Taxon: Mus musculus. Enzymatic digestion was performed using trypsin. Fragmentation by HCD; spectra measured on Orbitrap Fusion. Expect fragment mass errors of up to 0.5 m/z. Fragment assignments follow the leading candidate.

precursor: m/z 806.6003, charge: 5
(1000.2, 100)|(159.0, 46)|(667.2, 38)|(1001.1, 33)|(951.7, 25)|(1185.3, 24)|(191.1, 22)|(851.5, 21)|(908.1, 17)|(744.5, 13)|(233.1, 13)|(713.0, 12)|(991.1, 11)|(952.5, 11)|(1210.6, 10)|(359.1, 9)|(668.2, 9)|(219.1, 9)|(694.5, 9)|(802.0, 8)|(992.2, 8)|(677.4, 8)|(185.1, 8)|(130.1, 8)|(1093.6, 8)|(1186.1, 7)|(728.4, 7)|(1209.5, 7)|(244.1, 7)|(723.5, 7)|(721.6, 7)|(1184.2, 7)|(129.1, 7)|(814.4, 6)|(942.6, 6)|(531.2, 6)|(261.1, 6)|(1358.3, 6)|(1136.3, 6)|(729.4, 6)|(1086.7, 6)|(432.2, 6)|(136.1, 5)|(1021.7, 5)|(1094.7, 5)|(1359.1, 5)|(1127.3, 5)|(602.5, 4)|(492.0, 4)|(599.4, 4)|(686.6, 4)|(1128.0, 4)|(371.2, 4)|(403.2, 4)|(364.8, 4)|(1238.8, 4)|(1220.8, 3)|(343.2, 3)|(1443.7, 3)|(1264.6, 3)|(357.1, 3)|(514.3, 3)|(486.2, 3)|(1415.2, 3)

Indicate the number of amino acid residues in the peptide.
It contains 35 residues.

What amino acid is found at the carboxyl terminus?
Arginine (R).

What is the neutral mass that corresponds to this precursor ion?
It comes to 4027.965 Da, via (m/z − 1.00728) × 5.

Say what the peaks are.
imm(Y)	136.1
imm(W)	159.0
a2	191.1
b2	219.1
y5^2	364.8
y5	728.4
y11^2	744.5
y12^2	802.0
y13^2	851.5
y14^2	908.1
y15^2	951.7
y16^2	1000.2
y19^2	1185.3
y20^2	1220.8
y23^2	1358.3

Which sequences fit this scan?
AFPYGNVAFPHLTSSAPSWPSLVDTTKQWDYYARR [99%]

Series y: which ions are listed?
y5, y11, y12, y13, y14, y15, y16, y19, y20 and y23.